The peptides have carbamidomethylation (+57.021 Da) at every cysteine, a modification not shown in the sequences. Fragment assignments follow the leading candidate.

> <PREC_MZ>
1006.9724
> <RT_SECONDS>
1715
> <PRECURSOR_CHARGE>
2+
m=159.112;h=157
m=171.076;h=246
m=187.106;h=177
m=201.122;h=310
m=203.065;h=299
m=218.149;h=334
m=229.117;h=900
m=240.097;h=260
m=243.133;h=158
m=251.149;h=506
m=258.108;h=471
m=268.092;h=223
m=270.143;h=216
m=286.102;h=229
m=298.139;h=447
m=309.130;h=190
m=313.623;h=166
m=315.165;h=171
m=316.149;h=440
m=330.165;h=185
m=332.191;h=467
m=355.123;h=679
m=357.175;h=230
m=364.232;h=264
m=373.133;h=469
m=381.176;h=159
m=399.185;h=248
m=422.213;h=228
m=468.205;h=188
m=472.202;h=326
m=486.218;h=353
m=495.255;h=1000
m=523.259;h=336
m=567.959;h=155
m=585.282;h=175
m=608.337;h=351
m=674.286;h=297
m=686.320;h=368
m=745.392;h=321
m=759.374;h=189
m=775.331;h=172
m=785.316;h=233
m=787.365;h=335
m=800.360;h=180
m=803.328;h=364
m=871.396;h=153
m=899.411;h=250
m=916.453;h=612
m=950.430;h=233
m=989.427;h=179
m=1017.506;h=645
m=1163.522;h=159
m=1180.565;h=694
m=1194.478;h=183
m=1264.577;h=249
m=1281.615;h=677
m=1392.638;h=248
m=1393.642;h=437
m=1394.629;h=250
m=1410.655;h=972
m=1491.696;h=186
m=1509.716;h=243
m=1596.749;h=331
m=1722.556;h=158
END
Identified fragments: y2+ = 218.15, y3+ = 332.19, y4+ = 495.26, y5+ = 608.34, y6+ = 745.39, y8+ = 916.45, y9+ = 1017.51, y10+ = 1180.57, y11+ = 1281.62, y12+ = 1410.66, y13+ = 1509.72, y14+ = 1596.75, y17++ = 950.43, b2+ = 229.12, b3+ = 316.15, y3-NH3+ = 315.17, y11-NH3+ = 1264.58, y12-H2O+ = 1392.64, y12-NH3+ = 1393.64, y13-H2O+ = 1491.70, b3-H2O+ = 298.14, b4-H2O+ = 399.19, b5-H2O+ = 486.22, b6-H2O+ = 585.28, a2+ = 201.12, int(SV-CO) = 159.11, int(SV) = 187.11, int(DS) = 203.07, int(HI) = 251.15, int(GNH) = 309.13, int(VET) = 330.17, int(GNHI) = 422.21
Candidates:
* IDSTSVETYTGNHIYNAK, probability 99%
PTMs: none; Theoretical neutral mass: 2011.9487 Da; Backbone bonds with an ion: 15 of 17; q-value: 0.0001; Organism: Flavobacterium johnsoniae; Neutral mass: 2011.930 Da

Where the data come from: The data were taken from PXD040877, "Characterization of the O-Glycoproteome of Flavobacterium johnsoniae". The sample is from Flavobacterium johnsoniae UW101. Sample details: strain: UW101; material: soluble fraction; extract: SDS-PAGE gel bands, trypsin digest. Digested with trypsin. Data were collected on Orbitrap Fusion Lumos.